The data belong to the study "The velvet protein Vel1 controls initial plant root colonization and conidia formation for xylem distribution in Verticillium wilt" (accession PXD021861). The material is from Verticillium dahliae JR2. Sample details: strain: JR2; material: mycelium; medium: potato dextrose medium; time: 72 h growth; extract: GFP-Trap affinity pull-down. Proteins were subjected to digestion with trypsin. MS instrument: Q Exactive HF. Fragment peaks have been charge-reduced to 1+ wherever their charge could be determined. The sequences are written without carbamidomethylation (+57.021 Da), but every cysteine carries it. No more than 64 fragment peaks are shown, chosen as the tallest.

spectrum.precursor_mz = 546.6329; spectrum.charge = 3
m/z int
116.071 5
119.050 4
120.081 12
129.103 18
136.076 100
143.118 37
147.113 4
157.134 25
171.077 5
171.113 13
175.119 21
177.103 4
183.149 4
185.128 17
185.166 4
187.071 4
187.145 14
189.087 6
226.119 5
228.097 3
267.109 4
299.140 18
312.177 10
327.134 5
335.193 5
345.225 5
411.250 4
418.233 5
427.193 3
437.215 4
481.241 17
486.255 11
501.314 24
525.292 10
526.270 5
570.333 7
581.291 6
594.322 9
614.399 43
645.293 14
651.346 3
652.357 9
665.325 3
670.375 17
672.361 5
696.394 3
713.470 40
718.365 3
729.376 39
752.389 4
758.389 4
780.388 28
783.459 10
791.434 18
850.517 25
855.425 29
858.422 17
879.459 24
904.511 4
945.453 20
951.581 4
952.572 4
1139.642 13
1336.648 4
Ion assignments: 116.071 = y2-NH3(2+) | 129.103 = y1-H2O | 136.076 = imm Y | 147.113 = y1 | 157.134 = a2 | 185.128 = b2 | 335.193 = y3 | 418.233 = y4-CH4SO | 486.255 = internal-LDKE | 581.291 = y5-CH4SO | 645.293 = y5 | 652.357 = b11(2+) | 670.375 = b6 | 718.365 = y12-H2O(2+) | 758.389 = y6 | 783.459 = b7 | 791.434 = y7-CH4SO | 855.425 = y7 | 904.511 = y8-CH4SO | 1139.642 = b10-NH3
Match: LALDKELPLYM(ox)STK
Certainty: 99%
PTMs: oxidation on M11; Chemical formula: C74H124N16O23S; Precursor mass error: +1.4 ppm; Share of listed intensity explained: 37%; Bonds covered: 7 of 13; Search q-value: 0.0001; Taxon: Verticillium dahliae; Measured neutral mass: 1636.877 Da